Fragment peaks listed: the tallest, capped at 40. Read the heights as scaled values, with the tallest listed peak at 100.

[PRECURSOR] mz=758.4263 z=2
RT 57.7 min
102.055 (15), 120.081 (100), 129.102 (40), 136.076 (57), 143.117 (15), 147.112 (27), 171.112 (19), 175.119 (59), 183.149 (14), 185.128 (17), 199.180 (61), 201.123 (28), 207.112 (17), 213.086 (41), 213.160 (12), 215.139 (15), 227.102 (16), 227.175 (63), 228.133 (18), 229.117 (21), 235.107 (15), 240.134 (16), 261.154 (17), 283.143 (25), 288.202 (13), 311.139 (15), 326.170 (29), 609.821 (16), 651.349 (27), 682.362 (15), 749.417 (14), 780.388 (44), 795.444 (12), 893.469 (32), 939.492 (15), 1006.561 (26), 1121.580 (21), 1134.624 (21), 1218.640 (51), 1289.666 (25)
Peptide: LLAPDLLEAYLER
Chance of being right: 99%
Molecular formula: C70H114N16O21
Monoisotopic mass: 1514.8344 Da
Mass error: +2.4 ppm
Bonds covered: 8 of 12
Measured neutral mass: 1514.838 Da
Order taken from the database: A9-E12
Fragment matches: 102.055 is Imm-E, 136.076 is Imm-Y, 175.119 is y1, 185.128 is internal LA, 199.180 is a2, 201.123 is internal DL-CO, 207.112 is internal AY-CO, 213.086 is internal PD, 227.175 is b2, 229.117 is internal DL, 235.107 is internal AY, 326.170 is internal PDL, 609.821 is y10++, 651.349 is y5, 749.417 is precursor-H2O++, 780.388 is y6, 893.469 is y7, 1006.561 is y8, 1121.580 is y9, 1218.640 is y10, 1289.666 is y11

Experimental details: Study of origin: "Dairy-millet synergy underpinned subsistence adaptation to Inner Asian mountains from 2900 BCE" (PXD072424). Sample conditions: organism: Homo sapiens; material: dental calculus; extract: EDTA demineralization, FASP tryptic digest. Digestion: trypsin. Data acquired on Q Exactive HF.